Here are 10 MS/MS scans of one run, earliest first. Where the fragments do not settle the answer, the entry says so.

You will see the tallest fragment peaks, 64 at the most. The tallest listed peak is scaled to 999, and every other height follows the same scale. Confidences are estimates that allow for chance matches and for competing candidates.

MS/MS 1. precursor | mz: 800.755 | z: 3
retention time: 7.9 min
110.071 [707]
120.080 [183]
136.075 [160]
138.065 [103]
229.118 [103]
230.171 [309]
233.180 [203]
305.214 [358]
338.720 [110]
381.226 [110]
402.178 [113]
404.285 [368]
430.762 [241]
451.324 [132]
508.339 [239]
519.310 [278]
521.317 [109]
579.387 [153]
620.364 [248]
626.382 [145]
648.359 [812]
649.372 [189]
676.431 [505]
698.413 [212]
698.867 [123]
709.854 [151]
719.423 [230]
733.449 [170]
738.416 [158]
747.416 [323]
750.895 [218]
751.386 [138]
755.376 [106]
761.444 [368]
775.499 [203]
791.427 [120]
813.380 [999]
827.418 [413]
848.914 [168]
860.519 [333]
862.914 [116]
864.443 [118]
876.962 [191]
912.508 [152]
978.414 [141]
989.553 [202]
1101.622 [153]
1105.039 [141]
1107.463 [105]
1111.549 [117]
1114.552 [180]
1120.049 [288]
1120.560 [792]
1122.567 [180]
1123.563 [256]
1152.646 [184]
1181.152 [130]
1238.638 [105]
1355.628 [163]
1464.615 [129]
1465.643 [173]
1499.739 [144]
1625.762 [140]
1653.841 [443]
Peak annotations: y(1) 451.324; y(2) 508.339; y(3) 579.387; y(4) 676.431; y(4)(2+) 338.720; y(5) 775.499; y(6) 912.508; y(8) 1114.552; y(12) 1499.739; y(14) 1653.841; y(14)(2+) 827.418; y(15)(2+) 876.962; b(1) 404.285; b(2) 519.310; b(3) 648.359; b(4) 747.416; b(8) 1101.622; b(13) 1625.762; a(3) 620.364; a(4) 719.423; intact tag 305.214
Interpretation: (+304.21)-VDEVPGLSGQSDDVPAGK(+304.21) with a sodium ion in place of a proton (+21.982 Da); the site is not settled (good, 90%)

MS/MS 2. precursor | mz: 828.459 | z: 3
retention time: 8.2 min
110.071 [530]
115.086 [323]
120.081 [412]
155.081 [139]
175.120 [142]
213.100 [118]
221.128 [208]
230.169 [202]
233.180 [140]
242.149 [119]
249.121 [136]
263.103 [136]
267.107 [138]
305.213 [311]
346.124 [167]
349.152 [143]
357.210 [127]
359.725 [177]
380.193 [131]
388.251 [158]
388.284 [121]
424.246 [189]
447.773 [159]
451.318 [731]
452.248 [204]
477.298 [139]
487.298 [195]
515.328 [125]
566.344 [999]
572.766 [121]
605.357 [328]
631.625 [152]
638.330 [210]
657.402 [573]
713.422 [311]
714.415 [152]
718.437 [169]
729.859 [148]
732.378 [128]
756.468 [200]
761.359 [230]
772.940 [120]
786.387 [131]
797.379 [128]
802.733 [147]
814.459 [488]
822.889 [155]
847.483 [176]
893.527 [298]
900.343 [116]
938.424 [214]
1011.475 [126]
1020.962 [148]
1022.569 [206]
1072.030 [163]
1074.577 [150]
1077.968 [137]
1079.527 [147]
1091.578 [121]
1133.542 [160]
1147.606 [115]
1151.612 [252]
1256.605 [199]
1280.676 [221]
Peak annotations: y(1) 175.120; y(4) 487.298; y(6) 657.402; y(7) 756.468; y(8) 893.527; y(9) 1022.569; y(10) 1151.612; b(2) 477.298; b(3) 605.357; b(4) 718.437; b(5) 847.483; internal AVA 242.149; Imm-H 110.071; intact tag 305.213
Interpretation: (+304.21)-TAQLERSLQEEHVAVAQLR via the M+1 peak (fair, 75%); (+304.21)-TAQLERSLQ(+0.98)EEHVAVAQLR (speculative, 20%)
The extra dalton could be deamidation or an isotope peak.

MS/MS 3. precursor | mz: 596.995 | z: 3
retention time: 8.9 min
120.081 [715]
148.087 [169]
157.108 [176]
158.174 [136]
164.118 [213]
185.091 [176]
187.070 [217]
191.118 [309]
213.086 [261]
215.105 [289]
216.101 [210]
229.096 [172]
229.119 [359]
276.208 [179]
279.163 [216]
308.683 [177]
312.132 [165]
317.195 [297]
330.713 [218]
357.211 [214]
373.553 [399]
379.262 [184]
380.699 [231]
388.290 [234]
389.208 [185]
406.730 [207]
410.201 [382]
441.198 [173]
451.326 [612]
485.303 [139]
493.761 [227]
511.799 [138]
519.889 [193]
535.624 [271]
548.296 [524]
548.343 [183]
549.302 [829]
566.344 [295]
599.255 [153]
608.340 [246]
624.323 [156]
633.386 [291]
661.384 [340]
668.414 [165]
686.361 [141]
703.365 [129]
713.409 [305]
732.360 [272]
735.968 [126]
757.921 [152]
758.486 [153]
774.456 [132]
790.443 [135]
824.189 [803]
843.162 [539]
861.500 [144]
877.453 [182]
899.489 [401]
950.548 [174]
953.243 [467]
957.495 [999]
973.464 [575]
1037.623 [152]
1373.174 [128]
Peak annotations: y(1) 451.326; y(2) 566.344; y(3) 713.409; y(3)(2+) 357.211; y(5) 899.489; b(2) 548.296; b(3) 661.384; y(2)-18 548.343; a(3) 633.386; Imm-F 120.081; b(2) iso1 549.302
Interpretation: (+304.21)-ENIDIDAFDK(+304.21) via the M+1 peak (firm, 98%)

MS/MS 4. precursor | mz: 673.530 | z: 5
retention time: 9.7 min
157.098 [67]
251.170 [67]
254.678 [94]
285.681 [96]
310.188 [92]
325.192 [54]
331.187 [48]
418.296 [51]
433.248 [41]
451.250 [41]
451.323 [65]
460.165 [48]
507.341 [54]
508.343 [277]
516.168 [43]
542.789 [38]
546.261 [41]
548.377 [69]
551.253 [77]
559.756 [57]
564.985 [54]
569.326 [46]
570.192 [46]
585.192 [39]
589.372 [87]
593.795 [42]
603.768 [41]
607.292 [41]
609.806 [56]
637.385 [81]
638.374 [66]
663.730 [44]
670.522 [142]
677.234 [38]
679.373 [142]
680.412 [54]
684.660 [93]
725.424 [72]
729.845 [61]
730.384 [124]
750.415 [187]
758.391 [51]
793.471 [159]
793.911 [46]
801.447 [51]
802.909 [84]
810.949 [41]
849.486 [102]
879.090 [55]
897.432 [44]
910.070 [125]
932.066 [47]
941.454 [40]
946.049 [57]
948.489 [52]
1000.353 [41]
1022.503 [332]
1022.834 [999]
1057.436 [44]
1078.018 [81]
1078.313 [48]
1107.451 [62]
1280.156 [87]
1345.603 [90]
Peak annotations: y(1) 451.323; y(2) 508.343; y(2)(2+) 254.678; y(3) 637.385; y(5) 793.471; b(1) 418.296; b(3) 679.373; b(4) 750.415; b(5) 849.486; y(3)-18(2+) 310.188; y(15)-18(2+) 941.454; internal QESD 460.165
Interpretation: (+304.21)-LTC(+57.02)AVGDGGNDVSMIQESDC(+57.02)GVGVEGK(+304.21) via the M+1 peak (good, 90%)

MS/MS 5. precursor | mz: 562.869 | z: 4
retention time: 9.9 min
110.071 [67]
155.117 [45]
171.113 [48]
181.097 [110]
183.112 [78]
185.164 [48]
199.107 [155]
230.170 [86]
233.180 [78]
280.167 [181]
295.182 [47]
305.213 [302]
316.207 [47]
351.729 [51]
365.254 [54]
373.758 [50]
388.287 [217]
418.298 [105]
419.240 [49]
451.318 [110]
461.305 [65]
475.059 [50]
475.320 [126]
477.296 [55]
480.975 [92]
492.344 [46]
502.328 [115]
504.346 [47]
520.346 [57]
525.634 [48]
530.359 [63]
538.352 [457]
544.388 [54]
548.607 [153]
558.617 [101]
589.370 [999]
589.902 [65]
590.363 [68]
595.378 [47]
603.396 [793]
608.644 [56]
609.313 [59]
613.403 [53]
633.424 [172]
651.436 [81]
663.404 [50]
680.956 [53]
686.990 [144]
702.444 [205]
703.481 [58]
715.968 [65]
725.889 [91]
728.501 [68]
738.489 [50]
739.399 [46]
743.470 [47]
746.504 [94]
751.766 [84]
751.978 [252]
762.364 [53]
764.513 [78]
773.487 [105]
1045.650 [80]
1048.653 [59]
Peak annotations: no ion series assigned
Interpretation: no reliable match

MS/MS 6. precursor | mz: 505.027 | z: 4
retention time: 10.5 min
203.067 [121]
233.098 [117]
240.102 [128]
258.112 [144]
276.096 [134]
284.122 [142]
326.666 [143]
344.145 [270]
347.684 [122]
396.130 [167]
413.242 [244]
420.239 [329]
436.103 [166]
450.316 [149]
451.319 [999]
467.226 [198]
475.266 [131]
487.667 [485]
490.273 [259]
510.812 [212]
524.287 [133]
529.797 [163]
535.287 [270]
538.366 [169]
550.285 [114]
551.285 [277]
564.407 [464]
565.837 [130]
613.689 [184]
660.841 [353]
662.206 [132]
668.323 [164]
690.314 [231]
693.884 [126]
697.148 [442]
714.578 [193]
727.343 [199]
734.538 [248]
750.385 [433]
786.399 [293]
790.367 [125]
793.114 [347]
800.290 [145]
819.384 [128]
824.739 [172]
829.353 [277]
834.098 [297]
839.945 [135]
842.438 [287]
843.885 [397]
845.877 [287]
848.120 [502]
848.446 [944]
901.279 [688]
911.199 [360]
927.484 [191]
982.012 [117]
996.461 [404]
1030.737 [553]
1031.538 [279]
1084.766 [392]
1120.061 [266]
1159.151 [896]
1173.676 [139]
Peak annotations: y(1) 451.319; y(2) 564.407; y(6)(2+) 510.812; b(1) 420.239; b(2) 551.285; b(6) 996.461; y(7)-18(2+) 565.837
Interpretation: (+304.21)-DMTSEQLDDILK(+304.21) via the M+1 peak (fair, 70%)

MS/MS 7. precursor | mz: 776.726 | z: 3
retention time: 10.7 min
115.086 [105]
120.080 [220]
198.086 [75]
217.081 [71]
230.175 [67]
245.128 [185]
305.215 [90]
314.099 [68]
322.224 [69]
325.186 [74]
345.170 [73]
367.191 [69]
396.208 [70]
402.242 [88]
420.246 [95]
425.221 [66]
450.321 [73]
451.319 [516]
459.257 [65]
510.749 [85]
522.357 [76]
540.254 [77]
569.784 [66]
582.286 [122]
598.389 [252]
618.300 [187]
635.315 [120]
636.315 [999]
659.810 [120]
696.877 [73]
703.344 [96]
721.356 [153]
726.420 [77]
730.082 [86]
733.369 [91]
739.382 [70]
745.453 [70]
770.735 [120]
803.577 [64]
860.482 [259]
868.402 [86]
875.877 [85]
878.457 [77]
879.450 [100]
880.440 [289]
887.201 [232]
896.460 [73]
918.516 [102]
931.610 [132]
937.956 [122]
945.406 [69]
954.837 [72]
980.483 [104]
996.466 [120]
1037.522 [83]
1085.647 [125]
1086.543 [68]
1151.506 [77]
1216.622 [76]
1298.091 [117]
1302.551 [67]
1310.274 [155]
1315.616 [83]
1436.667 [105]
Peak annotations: y(1) 451.319; y(2) 598.389; y(3) 745.453; y(4) 860.482; b(3) 636.315; b(4) 733.369; b(5) 880.440; y(8)-18 1216.622; b(3)-18 618.300; b(8)-17(2+) 582.286; Imm-F 120.080; intact tag 305.215
Interpretation: (+304.21)-ESDPFRGSATDDFFK(+304.21) via the M+1 peak (good, 90%)

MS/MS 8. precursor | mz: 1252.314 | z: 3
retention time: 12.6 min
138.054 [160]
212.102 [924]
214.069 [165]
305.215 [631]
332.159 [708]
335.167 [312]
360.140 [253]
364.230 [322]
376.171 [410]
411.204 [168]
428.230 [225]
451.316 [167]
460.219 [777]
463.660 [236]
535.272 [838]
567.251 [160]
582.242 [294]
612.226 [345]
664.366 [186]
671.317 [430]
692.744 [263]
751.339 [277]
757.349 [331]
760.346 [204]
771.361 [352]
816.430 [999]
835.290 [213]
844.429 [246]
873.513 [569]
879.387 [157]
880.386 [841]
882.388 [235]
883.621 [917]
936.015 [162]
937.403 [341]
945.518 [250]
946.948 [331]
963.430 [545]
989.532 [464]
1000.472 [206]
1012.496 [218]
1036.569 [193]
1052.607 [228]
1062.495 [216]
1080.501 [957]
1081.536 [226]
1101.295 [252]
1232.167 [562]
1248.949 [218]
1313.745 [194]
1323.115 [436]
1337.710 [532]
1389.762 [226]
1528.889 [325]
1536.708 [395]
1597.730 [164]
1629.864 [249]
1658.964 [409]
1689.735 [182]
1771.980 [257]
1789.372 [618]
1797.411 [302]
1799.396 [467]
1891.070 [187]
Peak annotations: y(1) 451.316; y(2) 883.621; y(15)(2+) 1232.167; y(17)(2+) 1337.710; b(2) 535.272; b(4) 751.339; b(5) 880.386; b(7) 1080.501; y(7)-18 1528.889; y(9)-18 1771.980; b(6)-18 963.430; b(7)-18 1062.495; internal PFS 332.159; internal EET 360.140; internal PFSQ 460.219; internal PNPFSQ 671.317; intact tag 305.215
Interpretation: (+304.21)-DDSEETVPNPFSQLTDQELEEYK(+304.21)K(+304.21) via the M+1 peak (good, 90%)

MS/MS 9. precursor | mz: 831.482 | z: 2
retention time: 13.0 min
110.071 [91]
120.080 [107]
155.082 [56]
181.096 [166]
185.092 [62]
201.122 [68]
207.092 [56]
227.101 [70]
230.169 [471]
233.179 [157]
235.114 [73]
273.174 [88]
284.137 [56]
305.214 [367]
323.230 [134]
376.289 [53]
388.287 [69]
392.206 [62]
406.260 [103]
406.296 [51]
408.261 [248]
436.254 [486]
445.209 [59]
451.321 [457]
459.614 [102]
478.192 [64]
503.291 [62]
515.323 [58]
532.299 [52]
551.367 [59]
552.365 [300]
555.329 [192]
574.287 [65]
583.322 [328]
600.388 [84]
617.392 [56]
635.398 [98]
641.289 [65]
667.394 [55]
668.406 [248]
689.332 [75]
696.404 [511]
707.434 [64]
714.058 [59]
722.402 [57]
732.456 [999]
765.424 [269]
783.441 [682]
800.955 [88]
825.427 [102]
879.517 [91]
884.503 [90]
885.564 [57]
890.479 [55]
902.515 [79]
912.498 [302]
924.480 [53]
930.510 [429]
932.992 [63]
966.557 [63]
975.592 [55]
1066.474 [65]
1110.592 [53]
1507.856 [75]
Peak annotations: y(1) 451.321; y(2) 552.365; y(3) 635.398; y(4) 732.456; y(5) 879.517; y(6) 966.557; b(1) 436.254; b(2) 583.322; b(3) 696.404; b(4) 783.441; b(5) 930.510; b(7) 1110.592; y(3)-18 617.392; b(4)-18 765.424; b(5)-18 912.498; a(1) 408.261; a(2) 555.329; a(3) 668.406; a(5) 902.515; internal PT(-18.01) 181.096; internal T(-18.01)T 185.092; internal LS 201.122; Imm-F 120.080; intact tag 305.214
Interpretation: (+304.21)-MFLSFPT(-18.01)TK(+304.21) (good, 90%)

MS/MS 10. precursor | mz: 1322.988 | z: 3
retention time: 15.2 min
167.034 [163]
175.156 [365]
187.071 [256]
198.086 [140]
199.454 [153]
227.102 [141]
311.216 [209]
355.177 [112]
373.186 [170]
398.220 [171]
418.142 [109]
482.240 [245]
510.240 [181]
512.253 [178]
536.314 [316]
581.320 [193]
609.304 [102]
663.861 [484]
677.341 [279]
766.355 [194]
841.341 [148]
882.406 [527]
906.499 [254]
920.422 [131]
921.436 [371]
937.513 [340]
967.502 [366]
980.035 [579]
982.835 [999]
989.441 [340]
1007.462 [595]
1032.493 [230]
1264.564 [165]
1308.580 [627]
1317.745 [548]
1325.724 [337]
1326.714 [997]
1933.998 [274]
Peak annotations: y(11) 1325.724; y(16) 1933.998; y(16)(2+) 967.502; b(3) 677.341; b(6) 920.422; b(7) 1007.462; b(10) 1308.580; y(3)-17 373.186; b(7)-18 989.441; internal PWA 355.177; internal PPEWV 609.304
Interpretation: (+304.21)-DEQDGASAETEPWAAAVPPEWVPIIQQDIQSQR via the M+1 peak (tentative, 60%)

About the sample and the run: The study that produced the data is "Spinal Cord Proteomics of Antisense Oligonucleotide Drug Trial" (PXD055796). Organism(s): Homo sapiens. Recorded for this sample: run type: fraction series; material: spinal cord tissue; extract: high-pH reversed-phase peptide fraction; fraction: 58. Enzyme: trypsin. How were the spectra acquired? On Orbitrap Astral, using HCD.